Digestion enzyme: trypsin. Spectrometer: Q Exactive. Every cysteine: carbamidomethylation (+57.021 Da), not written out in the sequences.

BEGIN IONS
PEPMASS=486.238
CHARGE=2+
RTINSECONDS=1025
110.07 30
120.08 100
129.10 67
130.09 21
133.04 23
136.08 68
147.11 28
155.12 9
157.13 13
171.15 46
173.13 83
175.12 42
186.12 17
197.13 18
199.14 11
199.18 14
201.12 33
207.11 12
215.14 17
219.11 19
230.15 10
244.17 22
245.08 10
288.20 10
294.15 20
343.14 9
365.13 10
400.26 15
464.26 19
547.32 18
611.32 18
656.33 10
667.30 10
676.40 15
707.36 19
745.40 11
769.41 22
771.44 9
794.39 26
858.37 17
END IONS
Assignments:
120.08  imm(F)
129.10  y1-H2O
130.09  y1-NH3
133.04  imm(C(cam))
147.11  y1
173.13  a2
201.12  b2
230.15  y2-CH4SO
294.15  y2
343.14  b3-H2O
365.13  internal CFG
400.26  y4-CH4SO
464.26  y4
547.32  y5-CH4SO
611.32  y5
707.36  y6-CH4SO
794.39  y7-CH4SO
Likeliest peptide: LSCFGLM[+15.9949]K
Posterior probability: 99%
Modifications: oxidation on M7
Backbone bonds with an ion: 5 of 7
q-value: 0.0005
Observed mass: 970.461 Da
Residues whose order the peaks leave open: L1-S2, G5-L6